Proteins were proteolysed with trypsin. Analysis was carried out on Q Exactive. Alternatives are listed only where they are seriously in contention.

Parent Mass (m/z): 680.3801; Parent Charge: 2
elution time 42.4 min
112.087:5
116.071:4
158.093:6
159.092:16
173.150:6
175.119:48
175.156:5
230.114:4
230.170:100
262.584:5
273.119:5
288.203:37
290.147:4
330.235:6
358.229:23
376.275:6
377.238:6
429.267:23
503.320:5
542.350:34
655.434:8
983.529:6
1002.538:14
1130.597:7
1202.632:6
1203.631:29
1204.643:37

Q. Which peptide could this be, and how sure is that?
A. [TMT6plex]-QAILTQWDR (prob. 99%)

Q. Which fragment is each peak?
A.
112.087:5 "Imm-R-NH3"
116.071:4 "none"
158.093:6 "y1-NH3"
159.092:16 "Imm-W"
173.150:6 "none"
175.119:48 "y1"
175.156:5 "none"
230.114:4 "int(TQ)"
230.170:100 "intact tag"
262.584:5 "none"
273.119:5 "y2-NH3"
288.203:37 "none"
290.147:4 "y2"
330.235:6 "a1"
358.229:23 "b1"
376.275:6 "none"
377.238:6 "none"
429.267:23 "b2"
503.320:5 "none"
542.350:34 "b3"
655.434:8 "b4"
983.529:6 "none"
1002.538:14 "y8"
1130.597:7 "none"
1202.632:6 "none"
1203.631:29 "none"
1204.643:37 "none"

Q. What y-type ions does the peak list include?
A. y1, y2 and y8.

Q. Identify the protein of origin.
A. Flavin-containing monooxygenase (si:dkey-239i20.2, Q5TZD3), residues 487 to 495 (other genes whose proteins hold it: 1).

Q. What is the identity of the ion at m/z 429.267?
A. Peak m/z 429.267 -> b2: the first 2 residues (QA), charge 1+.